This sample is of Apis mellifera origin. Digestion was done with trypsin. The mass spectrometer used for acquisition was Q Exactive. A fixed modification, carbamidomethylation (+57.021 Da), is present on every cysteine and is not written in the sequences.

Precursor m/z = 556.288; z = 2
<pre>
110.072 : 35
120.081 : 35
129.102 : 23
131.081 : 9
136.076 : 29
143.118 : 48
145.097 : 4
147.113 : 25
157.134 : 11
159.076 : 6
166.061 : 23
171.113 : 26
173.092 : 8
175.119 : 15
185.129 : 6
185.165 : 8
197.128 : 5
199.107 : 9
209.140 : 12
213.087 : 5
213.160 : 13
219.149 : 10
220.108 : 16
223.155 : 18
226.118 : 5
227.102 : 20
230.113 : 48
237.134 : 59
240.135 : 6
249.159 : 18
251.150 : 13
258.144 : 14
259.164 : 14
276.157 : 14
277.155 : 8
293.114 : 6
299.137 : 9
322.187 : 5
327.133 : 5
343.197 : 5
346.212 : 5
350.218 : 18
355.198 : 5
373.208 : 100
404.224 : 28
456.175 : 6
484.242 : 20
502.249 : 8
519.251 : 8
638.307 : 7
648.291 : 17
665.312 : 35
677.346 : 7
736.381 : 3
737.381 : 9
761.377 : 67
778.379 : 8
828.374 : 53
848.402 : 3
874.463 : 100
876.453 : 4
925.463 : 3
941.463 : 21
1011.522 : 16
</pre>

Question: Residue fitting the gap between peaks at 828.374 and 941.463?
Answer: Subtraction gives 113.089, which matches the residue mass of leucine or isoleucine (L/I) (113.084).

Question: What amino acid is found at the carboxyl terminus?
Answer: That is lysine (K).

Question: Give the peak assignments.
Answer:
m/z 373.208: y3
m/z 828.374: y6
m/z 143.118: a2
m/z 665.312: y5
m/z 136.076: immonium Y
m/z 171.113: b2
m/z 147.113: y1
m/z 129.102: y1-H2O
m/z 941.463: y7
m/z 484.242: y4-H2O
m/z 648.291: y5-NH3
m/z 258.144: y2-H2O
m/z 276.157: y2
m/z 502.249: y4
m/z 456.175: YYE internal
m/z 355.198: y3-H2O

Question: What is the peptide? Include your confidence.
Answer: AVIYYEPEK
Conf.: confident, 99%
Other possibilities: none found

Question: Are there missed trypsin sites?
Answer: Zero.

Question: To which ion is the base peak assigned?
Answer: m/z 373.208 is assigned as y3, that is, the last 3 residues (PEK), charge 1+.

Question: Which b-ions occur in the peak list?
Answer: b2.

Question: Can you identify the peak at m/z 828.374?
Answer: The ion y6 accounts for m/z 828.374: the last 6 residues (YYEPEK), charge 1+.